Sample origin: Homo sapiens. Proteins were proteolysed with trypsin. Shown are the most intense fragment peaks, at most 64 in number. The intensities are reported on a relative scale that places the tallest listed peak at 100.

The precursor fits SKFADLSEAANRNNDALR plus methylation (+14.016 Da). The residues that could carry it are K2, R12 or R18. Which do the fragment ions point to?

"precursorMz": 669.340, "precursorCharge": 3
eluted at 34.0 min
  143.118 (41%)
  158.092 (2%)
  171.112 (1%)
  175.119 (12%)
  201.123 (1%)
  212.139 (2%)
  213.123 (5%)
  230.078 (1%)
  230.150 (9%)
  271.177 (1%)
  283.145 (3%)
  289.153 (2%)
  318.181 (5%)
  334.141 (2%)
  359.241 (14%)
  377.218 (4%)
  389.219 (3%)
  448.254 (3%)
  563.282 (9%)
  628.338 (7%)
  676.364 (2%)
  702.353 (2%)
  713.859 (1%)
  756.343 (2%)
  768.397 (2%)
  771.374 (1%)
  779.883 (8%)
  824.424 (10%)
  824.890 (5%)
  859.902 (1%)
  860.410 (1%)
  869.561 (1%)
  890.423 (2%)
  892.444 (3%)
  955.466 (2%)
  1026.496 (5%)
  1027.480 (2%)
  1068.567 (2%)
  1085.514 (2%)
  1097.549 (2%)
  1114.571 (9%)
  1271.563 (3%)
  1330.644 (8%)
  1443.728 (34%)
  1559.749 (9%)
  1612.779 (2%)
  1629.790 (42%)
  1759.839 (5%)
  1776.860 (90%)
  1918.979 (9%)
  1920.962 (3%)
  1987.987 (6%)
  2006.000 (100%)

When tested against b2 at 230.150, y13 at 1443.728 and y16 at 1776.860, the placement at K2 holds and the placement at R12 does not. y13 at 1443.728, y15 at 1629.790 and y16 at 1776.860 can be matched with the modification on K2, but not with it on R18. site: K2 | peptide: SK(me)FADLSEAANRNNDALR.

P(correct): 0.90
Assigned peaks:
mz,ion
158.092,y1-17
175.119,y1
201.123,int. LS
212.139,b2-18
213.123,b2-17
230.078,int. ND
230.150,b2
271.177,y2-17
334.141,int. FAD
359.241,y3
377.218,b3
448.254,b4
563.282,b5
676.364,b6
702.353,y6
713.859,y13-17(2+)
771.374,y14-17(2+)
779.883,y14(2+)
859.902,b16(2+)
860.410,b16(2+) 13C
892.444,b8
955.466,y8-17
1097.549,y10-17
1114.571,y10
1330.644,y12
1443.728,y13
1612.779,y15-17
1629.790,y15
1759.839,y16-17
1776.860,y16
1918.979,y17
2006.000,parent